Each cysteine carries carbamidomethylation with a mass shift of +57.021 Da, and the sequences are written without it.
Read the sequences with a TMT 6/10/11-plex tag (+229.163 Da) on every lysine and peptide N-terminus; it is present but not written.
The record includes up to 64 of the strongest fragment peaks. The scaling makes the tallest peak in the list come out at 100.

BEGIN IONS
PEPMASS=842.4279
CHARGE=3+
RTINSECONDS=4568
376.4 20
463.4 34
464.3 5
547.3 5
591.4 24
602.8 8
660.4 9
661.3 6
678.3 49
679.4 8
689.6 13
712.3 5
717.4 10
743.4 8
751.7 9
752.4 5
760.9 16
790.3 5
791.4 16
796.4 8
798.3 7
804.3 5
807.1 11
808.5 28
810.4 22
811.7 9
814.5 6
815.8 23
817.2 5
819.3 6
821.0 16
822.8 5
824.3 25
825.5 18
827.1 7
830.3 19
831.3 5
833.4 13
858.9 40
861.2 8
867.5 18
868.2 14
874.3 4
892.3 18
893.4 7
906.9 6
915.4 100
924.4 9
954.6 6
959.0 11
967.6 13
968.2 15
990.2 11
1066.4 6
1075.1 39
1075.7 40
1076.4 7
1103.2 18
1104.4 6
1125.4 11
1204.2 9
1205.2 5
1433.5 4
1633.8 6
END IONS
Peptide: NSADDEELTNDSLTLSQSK
Confidence: high
Precursor mass error: +2.9 ppm | Backbone bonds with an ion: 12 of 18 | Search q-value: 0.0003 | Source protein: PHD finger protein 14 (PHF14, O94880) | Organism: Homo sapiens | Precursor neutral mass: 2524.262 Da | Stretches of unproven order: N1-E6, N10-D11
Peak assignments: 376.4 -> y_1 | 463.4 -> y_2 | 464.3 -> y_2 isotope | 591.4 -> y_3 | 602.8 -> b_9++ | 678.3 -> y_4 | 679.4 -> y_4 isotope | 712.3 -> y_11++ | 717.4 -> b_11++ | 751.7 -> b_12-H2O++ | 760.9 -> b_12++ | 791.4 -> y_5 | 808.5 -> b_13-H2O++ | 817.2 -> b_13++ | 833.4 -> y_13++ or a_6 | 858.9 -> b_14-H2O++ | 861.2 -> b_6 | 868.2 -> b_14++ | 892.3 -> y_6 | 893.4 -> y_6 isotope | 915.4 -> b_15-H2O++ | 924.4 -> b_15++ | 959.0 -> b_16-H2O++ | 968.2 -> b_16++ | 990.2 -> b_7 | 1066.4 -> b_18-H2O++ | 1075.7 -> b_18++ | 1103.2 -> b_8 | 1104.4 -> b_8 isotope | 1433.5 -> b_11 | 1633.8 -> b_13

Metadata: Sample origin: Homo sapiens. Recorded for this sample: run type: fraction series; material: hiPSC-derived pancreatic endocrine cells and adult pancreatic islets (mixed in TMT pool); extract: basic pH reversed-phase peptide fraction. Cleavage enzyme: trypsin. These are CID spectra acquired on Orbitrap Fusion. Fragment masses are of low resolution, good to about 0.5 m/z.